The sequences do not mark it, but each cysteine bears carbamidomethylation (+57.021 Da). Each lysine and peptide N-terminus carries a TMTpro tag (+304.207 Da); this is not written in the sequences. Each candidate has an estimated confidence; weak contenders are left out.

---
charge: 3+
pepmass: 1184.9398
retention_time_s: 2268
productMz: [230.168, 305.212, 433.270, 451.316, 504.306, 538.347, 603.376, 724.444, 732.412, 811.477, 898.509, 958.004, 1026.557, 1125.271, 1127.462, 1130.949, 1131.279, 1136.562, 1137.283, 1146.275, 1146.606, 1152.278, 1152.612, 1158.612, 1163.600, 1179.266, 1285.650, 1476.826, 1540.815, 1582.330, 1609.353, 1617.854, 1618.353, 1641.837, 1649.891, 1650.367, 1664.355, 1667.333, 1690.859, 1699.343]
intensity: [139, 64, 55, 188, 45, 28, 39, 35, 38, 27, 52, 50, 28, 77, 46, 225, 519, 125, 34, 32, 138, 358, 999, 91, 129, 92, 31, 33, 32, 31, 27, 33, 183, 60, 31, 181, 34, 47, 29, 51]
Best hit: QAVEM(+15.99)KNDKS(+79.97)EEEQSSSSVK (confident, 98%)
Molecular formula: C121[13C]28H251N30[15N]8O55PS
Calculated monoisotopic mass: 3551.8173 Da
Error: -5.5 ppm
Backbone bonds with an ion: 10 of 19
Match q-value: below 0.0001
Protein match: Heterogeneous nuclear ribonucleoproteins C1/C2 (HNRNPC, P07910)
Taxon: Homo sapiens
Measured neutral mass: 3551.798 Da
What each peak is: {"305.21": "cleaved tag", "433.27": "b1", "451.32": "y1", "504.31": "b2", "603.38": "b3", "724.44": "y4", "732.41": "b4", "811.48": "y5", "898.51": "y6", "958.00": "y12-H3PO4^2", "1026.56": "y7", "1152.28": "precursor-H3PO4^3", "1152.61": "precursor-H3PO4^3+i", "1163.60": "precursor-CH4SO^3", "1179.27": "precursor-NH3^3", "1476.83": "b8-CH4SO", "1540.82": "b8"}

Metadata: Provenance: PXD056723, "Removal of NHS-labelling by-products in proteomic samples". Organisms in this study: Homo sapiens and Bos taurus. Sample conditions: strain: Expi293; material: cell line tryptic peptides; treatment: pooled quench conditions; extract: phosphopeptide enriched (Zr IMAC); pooled channels: Tris, hydroxylamine, methylamine quench. The protease used was trypsin. The instrument was Orbitrap Ascend, and the fragmentation method was HCD.